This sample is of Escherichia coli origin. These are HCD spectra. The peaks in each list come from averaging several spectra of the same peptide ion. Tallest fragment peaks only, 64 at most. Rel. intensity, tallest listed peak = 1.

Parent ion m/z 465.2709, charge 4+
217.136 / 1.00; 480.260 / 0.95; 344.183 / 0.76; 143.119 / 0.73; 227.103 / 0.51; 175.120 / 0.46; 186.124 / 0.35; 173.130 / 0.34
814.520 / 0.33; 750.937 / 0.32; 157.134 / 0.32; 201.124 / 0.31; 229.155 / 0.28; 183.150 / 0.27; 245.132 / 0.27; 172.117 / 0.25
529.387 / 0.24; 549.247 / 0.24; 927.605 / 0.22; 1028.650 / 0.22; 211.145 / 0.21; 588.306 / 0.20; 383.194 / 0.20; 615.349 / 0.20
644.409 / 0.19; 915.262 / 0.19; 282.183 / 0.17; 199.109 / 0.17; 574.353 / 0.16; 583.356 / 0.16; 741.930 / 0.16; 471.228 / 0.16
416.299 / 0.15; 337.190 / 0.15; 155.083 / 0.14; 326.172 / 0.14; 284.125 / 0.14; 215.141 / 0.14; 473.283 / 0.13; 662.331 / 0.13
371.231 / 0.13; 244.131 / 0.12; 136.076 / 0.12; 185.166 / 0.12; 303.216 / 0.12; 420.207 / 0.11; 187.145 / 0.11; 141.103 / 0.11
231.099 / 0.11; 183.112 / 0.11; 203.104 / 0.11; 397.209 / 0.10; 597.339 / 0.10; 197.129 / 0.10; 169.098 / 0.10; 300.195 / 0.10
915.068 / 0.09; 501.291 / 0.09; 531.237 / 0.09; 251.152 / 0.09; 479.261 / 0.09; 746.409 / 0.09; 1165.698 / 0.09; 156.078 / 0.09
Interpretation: LMISTFHTLGLDIIKR
Estimated confidence: almost certain
Modifications: none
Formula: C85H144N22O22S
Calculated mass: 1857.0546 Da
Matched intensity: 29%
Bonds covered: 11 of 15
Taxon: Escherichia coli
Annotation: a2 217.136, y1 175.120, y7 814.520, y13^2 750.937, b2 245.132, y4 529.387, y8 927.605, y9 1028.650, y5 644.409, y10-18^2 574.353, y10^2 583.356, y13-18^2 741.930, y3 416.299, y2 303.216, y10 1165.698